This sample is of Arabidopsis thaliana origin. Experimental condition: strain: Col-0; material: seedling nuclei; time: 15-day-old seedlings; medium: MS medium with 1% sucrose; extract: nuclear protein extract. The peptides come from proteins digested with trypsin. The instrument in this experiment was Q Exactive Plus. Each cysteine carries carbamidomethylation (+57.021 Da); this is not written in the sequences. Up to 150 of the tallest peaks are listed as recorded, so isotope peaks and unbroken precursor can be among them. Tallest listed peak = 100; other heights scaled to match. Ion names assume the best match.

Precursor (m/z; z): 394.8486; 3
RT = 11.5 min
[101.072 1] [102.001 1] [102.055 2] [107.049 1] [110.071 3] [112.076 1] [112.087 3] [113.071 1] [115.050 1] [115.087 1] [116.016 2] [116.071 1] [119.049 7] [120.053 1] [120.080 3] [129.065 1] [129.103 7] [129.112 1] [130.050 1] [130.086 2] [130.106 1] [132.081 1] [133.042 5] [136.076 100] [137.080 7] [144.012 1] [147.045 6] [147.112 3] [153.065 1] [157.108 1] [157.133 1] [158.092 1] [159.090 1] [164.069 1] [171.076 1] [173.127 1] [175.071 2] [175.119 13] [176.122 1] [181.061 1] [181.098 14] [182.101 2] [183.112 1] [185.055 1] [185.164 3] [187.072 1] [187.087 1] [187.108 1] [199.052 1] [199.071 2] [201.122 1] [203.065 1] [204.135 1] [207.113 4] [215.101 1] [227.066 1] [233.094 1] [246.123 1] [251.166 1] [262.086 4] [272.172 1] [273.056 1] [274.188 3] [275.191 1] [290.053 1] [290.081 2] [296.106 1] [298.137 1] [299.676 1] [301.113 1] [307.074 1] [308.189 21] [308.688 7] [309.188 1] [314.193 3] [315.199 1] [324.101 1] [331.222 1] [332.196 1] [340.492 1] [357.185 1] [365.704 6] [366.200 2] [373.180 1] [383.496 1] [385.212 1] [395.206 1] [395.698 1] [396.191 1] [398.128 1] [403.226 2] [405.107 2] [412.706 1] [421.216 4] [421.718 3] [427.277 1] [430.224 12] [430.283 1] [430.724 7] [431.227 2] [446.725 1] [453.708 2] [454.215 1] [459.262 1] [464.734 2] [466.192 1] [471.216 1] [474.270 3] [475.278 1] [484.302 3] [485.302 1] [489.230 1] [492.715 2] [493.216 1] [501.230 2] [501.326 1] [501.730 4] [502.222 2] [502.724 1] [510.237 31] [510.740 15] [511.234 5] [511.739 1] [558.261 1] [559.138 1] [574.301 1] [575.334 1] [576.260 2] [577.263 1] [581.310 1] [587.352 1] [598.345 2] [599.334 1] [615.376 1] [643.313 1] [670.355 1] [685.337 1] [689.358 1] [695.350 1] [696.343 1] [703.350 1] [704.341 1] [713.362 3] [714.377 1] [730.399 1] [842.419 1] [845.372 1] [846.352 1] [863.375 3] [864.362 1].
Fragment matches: 175.119 (y1 +R); 331.222 (y2 +R); 501.326 (y4 +GI); 251.166 (y4²⁺); 615.376 (y5 +N); 308.189 (y5²⁺); 730.399 (y6 +D); 365.704 (y6²⁺); 430.224 (y7²⁺ +E); 510.237 (y8²⁺ +C); 340.492 (y8³⁺); 324.101 (b2 +YC); 157.108 (y1-H2O); 158.092 (y1-NH3); 314.193 (y2-NH3); 427.277 (y3-NH3); 484.302 (y4-NH3); 598.345 (y5-NH3); 299.676 (y5-NH3²⁺); 713.362 (y6-NH3); 357.185 (y6-NH3²⁺); 842.419 (y7-NH3); 421.216 (y7-H2O²⁺); 501.230 (y8-H2O²⁺); 501.730 (y8-NH3²⁺); 296.106 (a2); 262.086 (internal CE-CO); 290.081 (internal CE); 405.107 (internal CED); 102.055 (imm E); 112.087 (imm R-NH3); 129.112 (imm R); 133.042 (imm C(cam)); 136.076 (imm Y); 137.080 (imm Y+i); 176.122 (y1+i); 308.688 (y5²⁺+i); 309.188 (y5²⁺+2i); 315.199 (y2-NH3+i); 421.718 (y7-H2O²⁺+i); 430.724 (y7²⁺+i); 431.227 (y7²⁺+2i); 485.302 (y4-NH3+i); 510.740 (y8²⁺+i)
Interpretation: YCEDNGIRR
Reliability: confident
Molecular formula: C47H75N17O17S
Precursor mass error: -0.7 ppm
Matched intensity: 67%
Bond coverage: 7 of 8
Neutral mass: 1181.524 Da
Order not shown by the fragments: G6-I7